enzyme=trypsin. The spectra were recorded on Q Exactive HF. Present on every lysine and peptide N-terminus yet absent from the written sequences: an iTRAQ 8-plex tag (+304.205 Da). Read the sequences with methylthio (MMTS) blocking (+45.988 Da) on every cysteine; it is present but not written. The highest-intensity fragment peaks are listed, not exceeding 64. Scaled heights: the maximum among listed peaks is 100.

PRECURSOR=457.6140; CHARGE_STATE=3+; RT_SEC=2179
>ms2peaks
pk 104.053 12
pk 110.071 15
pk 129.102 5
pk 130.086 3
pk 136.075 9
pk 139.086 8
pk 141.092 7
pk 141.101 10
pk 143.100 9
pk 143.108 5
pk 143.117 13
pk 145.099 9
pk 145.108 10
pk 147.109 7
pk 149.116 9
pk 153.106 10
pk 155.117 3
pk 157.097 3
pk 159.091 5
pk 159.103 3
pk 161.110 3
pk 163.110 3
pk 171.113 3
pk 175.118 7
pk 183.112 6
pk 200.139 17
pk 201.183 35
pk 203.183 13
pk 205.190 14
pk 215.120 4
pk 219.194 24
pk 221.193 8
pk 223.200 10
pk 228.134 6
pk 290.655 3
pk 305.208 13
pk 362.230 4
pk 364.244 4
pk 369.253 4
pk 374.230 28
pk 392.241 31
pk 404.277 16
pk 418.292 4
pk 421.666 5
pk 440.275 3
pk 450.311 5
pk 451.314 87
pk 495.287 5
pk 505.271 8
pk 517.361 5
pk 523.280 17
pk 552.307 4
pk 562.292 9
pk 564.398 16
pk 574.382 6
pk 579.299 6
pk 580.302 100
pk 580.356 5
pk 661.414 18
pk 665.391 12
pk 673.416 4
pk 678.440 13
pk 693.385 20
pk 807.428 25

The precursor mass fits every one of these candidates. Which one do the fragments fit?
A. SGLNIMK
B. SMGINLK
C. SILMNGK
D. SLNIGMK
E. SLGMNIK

SMGINLK, candidate B. Per candidate, the matched b and y ions number 2 for A, 8 for B, 2 for C, 2 for D and 6 for E.

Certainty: almost certain, 99%
Annotated peaks:
451.314 y_1
564.398 y_2
678.440 y_3
392.241 b_1
523.280 b_2
580.302 b_3
693.385 b_4
807.428 b_5
661.414 y_3-17
505.271 b_2-18
562.292 b_3-18
364.244 a_1
495.287 a_2
552.307 a_3
665.391 a_4
143.117 GI-28 internal
171.113 GI internal
200.139 IN-28 internal
228.134 IN internal
104.053 imm(M)
305.208 tag ion